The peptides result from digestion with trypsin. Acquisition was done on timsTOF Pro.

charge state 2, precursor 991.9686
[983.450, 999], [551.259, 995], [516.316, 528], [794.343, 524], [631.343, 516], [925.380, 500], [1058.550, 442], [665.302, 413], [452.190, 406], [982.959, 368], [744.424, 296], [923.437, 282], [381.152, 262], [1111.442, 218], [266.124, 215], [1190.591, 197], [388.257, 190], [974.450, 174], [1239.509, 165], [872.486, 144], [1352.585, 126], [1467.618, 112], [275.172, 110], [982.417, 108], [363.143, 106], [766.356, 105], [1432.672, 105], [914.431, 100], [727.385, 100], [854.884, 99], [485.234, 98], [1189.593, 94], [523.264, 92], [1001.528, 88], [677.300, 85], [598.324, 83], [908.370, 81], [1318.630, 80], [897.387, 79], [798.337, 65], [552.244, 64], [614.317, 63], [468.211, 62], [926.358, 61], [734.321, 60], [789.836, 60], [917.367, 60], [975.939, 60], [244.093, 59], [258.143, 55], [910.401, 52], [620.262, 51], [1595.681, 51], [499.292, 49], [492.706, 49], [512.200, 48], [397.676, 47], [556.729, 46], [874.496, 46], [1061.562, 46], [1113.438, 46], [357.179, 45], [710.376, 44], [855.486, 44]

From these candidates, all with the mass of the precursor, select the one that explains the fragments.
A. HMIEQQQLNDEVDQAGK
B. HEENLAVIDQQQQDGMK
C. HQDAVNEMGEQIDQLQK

Answer: C (HQDAVNEMGEQIDQLQK). Count the b and y ions that match: 3 for A, 1 for B and 28 for C.

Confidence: secure
Ion assignments:
| m/z | ion |
|---|---|
| 983.45 | precursor-NH3++ |
| 551.26 | b5 |
| 516.32 | y4 |
| 794.34 | b7 |
| 631.34 | y5 |
| 925.38 | b8 |
| 1058.55 | y9 |
| 665.30 | b6 |
| 452.19 | b4 |
| 982.96 | precursor-H2O++ |
| 744.42 | y6 |
| 923.44 | y16++ |
| 381.15 | b3 |
| 1111.44 | b10 |
| 266.12 | b2 |
| 388.26 | y3 |
| 1239.51 | b11 |
| 872.49 | y7 |
| 1352.59 | b12 |
| 1467.62 | b13 |
| 275.17 | y2 |
| 363.14 | b3-H2O |
| 1432.67 | y12 |
| 914.43 | y16-H2O++ |
| 854.88 | b15++ |
| 485.23 | internal QIDQ |
| 1189.59 | y10 |
| 523.26 | a5 |
| 1001.53 | y8 |
| 1318.63 | y11 |
| 897.39 | a8 |
| 798.34 | b14++ |
| 614.32 | y5-NH3 |
| 734.32 | b13++ |
| 789.84 | b14-NH3++ |
| 244.09 | internal QD |
| 258.14 | y2-NH3 |
| 910.40 | b16-NH3++ |
| 620.26 | b11++ |
| 1595.68 | b14 |
| 499.29 | y4-NH3 |
| 357.18 | internal QID |